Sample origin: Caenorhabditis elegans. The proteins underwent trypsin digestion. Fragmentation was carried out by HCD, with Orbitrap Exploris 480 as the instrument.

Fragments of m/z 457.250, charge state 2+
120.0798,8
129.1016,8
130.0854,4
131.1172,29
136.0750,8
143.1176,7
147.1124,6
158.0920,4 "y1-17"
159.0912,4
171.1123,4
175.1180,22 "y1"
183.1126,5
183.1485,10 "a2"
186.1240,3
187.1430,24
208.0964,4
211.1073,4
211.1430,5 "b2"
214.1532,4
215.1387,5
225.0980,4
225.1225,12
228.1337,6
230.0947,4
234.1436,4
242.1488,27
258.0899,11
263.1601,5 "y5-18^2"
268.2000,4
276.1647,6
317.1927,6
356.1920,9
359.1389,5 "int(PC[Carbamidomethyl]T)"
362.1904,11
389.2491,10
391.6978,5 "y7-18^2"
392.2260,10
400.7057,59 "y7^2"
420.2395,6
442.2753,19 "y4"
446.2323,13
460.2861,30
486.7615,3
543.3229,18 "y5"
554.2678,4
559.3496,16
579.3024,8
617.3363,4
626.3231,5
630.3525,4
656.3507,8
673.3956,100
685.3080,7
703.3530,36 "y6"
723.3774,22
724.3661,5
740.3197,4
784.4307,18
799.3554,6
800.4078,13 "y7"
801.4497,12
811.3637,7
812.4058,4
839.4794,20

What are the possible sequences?
LPC[Carbamidomethyl]TPVAR (0.99)